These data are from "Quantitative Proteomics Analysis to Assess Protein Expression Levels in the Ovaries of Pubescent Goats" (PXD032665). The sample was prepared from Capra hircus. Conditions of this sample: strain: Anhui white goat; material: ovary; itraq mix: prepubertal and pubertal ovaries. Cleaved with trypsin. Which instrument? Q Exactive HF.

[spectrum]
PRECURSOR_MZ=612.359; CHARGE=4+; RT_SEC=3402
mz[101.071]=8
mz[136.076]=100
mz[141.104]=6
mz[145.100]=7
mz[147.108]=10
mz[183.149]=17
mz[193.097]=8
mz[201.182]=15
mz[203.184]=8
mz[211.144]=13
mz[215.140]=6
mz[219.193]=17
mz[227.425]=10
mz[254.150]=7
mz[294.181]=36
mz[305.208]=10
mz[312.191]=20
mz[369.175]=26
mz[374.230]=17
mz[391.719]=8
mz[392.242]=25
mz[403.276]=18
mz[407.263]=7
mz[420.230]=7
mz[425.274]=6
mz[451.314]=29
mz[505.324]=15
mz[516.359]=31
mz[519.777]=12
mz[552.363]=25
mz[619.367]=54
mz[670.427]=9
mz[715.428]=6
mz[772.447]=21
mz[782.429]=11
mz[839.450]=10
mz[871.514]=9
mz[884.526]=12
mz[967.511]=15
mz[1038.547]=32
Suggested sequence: [iTRAQ8plex]-SINYGQAPLTLLVGYTK[iTRAQ8plex] - near certain
PTMs: an iTRAQ 8-plex tag on the N-terminus and an iTRAQ 8-plex tag on K17
Calculated monoisotopic mass: 2445.4093 Da
Intensity explained: 65%
Bond coverage: 12 of 16
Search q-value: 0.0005
Observed mass: 2445.407 Da
Order not fixed by the main ion series: P8-L12
Ion assignments: y1 (451.314), y2 (552.363), y3 (715.428), y4 (772.447), y5 (871.514), b1 (392.242), b2 (505.324), b3 (619.367), b4 (782.429), b5 (839.450), b6 (967.511), b7 (1038.547), internal PL-CO (183.149), internal PL (211.144), internal LT (215.140), internal PLT-H2O (294.181), internal PLT (312.191), internal PLTL (425.274), Q immonium (101.071), Y immonium (136.076)